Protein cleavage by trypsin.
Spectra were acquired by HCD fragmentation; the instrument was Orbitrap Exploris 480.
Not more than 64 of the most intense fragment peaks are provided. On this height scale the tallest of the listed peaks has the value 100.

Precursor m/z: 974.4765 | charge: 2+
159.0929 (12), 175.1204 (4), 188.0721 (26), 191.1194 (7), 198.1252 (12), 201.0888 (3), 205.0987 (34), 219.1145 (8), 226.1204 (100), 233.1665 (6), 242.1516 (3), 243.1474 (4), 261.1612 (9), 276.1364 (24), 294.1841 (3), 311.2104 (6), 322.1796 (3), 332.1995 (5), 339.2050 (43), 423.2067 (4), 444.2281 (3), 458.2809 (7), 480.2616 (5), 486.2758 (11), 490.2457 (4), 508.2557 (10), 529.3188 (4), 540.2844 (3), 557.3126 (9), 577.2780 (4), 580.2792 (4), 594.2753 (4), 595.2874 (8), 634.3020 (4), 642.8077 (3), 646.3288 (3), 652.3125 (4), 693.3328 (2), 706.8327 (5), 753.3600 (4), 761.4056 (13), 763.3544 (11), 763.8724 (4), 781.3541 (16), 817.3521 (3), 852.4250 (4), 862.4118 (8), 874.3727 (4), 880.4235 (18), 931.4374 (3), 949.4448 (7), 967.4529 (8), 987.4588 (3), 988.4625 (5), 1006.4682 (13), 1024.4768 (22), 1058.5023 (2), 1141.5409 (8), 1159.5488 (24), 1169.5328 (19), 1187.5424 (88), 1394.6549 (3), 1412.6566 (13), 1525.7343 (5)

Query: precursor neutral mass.
Using (m/z − 1.00728) × 2, the mass is 1946.938 Da.

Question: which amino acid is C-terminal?
W = tryptophan.

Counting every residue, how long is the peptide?
The peptide is 18 residues long.

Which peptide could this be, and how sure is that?
  EALGHSGEVSGYPQLFAW (fairly high, 90%)

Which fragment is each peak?
W immonium 159.09 | int(FA-CO) 191.12 | int(PQ-CO) 198.13 | b2 201.09 | y1 205.10 | int(FA) 219.11 | int(PQ) 226.12 | int(LF-CO) 233.17 | int(QL) 242.15 | int(LF) 261.16 | y2 276.14 | int(LFA) 332.20 | int(PQL) 339.21 | y3 423.21 | a5 480.26 | int(PQLF) 486.28 | b5-H2O 490.25 | b5 508.26 | int(PQLFA) 557.31 | b6-H2O 577.28 | b12(2+) 594.28 | b6 595.29 | b7-H2O 634.30 | b13(2+) 642.81 | b7 652.31 | b14(2+) 706.83 | a8 753.36 | y6 761.41 | b8 781.35 | a9 852.43 | b9-H2O 862.41 | b9 880.42 | b10-H2O 949.44 | b10 967.45 | b11-H2O 1006.47 | b11 1024.48 | a12 1159.55 | b12-H2O 1169.53 | b12 1187.54 | b14-H2O 1394.65 | b14 1412.66 | b15 1525.73

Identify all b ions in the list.
b2, b5, b6, b7, b8, b9, b10, b11, b12, b13, b14 and b15.

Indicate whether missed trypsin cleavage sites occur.
Missed sites: 0.

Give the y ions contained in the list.
y1, y2, y3 and y6.

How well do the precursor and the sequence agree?
Expected m/z 974.4654; deviation +11.4 ppm.